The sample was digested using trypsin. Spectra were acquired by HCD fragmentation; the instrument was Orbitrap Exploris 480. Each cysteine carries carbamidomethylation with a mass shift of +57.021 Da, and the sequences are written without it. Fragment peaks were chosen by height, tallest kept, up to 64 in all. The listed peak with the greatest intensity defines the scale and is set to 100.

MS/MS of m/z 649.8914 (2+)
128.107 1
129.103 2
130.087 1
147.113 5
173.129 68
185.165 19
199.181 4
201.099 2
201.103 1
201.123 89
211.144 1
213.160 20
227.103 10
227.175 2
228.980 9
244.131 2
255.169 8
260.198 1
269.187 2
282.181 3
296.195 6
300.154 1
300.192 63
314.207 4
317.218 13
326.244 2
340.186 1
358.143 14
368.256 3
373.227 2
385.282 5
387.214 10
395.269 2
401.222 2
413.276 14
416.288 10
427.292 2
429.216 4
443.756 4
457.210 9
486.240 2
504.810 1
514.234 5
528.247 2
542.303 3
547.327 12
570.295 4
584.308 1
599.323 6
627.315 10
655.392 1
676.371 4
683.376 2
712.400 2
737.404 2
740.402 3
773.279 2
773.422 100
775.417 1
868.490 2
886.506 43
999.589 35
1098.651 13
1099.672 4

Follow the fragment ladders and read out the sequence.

The precursor, m/z 649.8914 with charge state 2+, has neutral mass 1297.768 Da.

y series, read from the C-terminus, beginning at water plus a proton (19.018):
y1 147.113: +128.095 = K
y2 260.198: +113.085 = L/I
y3 317.218: +57.020 = G
y4 416.288: +99.070 = V
y5 547.327: +131.039 = M
y6 676.371: +129.044 = E
y7 773.422: +97.051 = P
y8 886.506: +113.084 = L/I
y9 999.589: +113.083 = L/I
y10 1098.651: +99.062 = V
Step from the last y ion to MH+: 200.12 = tentatively L/I + S, or T + V, order unknown

With a proton (1.007) as the starting point, the b ladder from the N-terminus reads:
b2 201.123: +200.116 = tentatively L/I + S, or T + V, order unknown
b3 300.192: +99.069 = V
b4 413.276: +113.084 = L/I

Reading, N- to C-terminus: [200.116]VLLPEMVGLK (unresolved stretches are given as masses). Read L as L or I.

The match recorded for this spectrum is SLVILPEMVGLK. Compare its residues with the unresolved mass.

200.116 = SL (calculated 200.116)
The whole peptide comes to 1297.768 Da, against 1297.768 measured.

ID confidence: 0.99
Assignments:
773.422  y7
201.123  b2
173.129  a2
300.192  b3
886.506  y8
999.589  y9
213.160  internal LV
185.165  internal LV-28
358.143  internal PEM
413.276  b4
1098.651  y10
317.218  y3
547.327  y5
227.103  internal PE
387.214  y7^2
627.315  internal PEMVGL
416.288  y4
457.210  internal PEMV
147.113  y1
385.282  a4
514.234  internal PEMVG
676.371  y6
443.756  y8^2
199.181  internal IL-28
282.181  b3-18
129.103  y1-18
227.175  internal IL
326.244  internal LVI
868.490  y8-18
395.269  b4-18
401.222  internal MVGL
260.198  y2
130.087  y1-17
340.186  internal LPE
211.144  internal LP